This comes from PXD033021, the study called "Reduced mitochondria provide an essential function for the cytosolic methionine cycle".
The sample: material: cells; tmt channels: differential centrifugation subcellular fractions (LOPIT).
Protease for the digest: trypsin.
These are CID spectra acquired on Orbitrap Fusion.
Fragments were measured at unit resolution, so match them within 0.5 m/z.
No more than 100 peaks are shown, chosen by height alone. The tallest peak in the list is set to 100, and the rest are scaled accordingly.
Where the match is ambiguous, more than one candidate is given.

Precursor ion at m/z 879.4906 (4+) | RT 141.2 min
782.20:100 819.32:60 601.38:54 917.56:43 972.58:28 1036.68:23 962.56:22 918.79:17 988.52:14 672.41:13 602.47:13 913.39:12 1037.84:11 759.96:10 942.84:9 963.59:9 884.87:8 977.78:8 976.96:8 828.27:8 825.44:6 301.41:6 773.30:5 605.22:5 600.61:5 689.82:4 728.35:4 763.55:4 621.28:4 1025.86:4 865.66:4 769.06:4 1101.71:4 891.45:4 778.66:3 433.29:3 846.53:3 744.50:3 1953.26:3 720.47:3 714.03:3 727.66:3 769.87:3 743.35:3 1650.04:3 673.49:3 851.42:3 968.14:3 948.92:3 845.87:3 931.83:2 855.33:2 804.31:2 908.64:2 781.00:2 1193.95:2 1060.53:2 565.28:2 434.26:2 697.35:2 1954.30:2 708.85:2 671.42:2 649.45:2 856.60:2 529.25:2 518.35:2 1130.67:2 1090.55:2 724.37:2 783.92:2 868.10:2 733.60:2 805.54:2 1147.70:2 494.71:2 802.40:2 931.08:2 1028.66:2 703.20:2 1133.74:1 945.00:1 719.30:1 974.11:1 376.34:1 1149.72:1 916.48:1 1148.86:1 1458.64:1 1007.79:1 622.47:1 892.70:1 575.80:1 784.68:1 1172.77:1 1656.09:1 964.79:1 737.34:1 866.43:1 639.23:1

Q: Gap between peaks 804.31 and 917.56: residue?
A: Gap: 113.25 | Match: leucine or isoleucine (L/I) | Residue mass: 113.08

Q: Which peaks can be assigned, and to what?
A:
  433.29 y2
  601.38 y4
  301.41 y4(2+)
  672.41 y5
  743.35 y6
  565.28 y10(2+)
  782.20 y15(2+)
  845.87 y16(2+)
  804.31 b5
  917.56 b6
  884.87 b14(2+)
  913.39 b15(2+)
  1953.26 b16
  976.96 b16(2+)
  1193.95 b21(2+)
  865.66 y17-H2O(2+)
  968.14 b16-H2O(2+)
  602.47 y4 13C
  673.49 y5 13C
  1954.30 b16 13C

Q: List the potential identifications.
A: (+229.16)-MNDLTIPAQQLTVLGQPPAPAPSTTAAPAGK(+229.16)
Est. probability: 0.98
Also possible: none found

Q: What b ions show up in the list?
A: b5, b6, b14, b15, b16 and b21.

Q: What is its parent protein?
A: 2-hydroxy-3-oxopropionate reductase (PAPYR_5753, A0ABQ8UJZ9), residues 293 to 323.

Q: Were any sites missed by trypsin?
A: Missed cleavages: none.

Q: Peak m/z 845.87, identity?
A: What appears at m/z 845.87 is y16(2+), namely the last 16 residues (QPPAPAPSTTAAPAGK), charge 2+.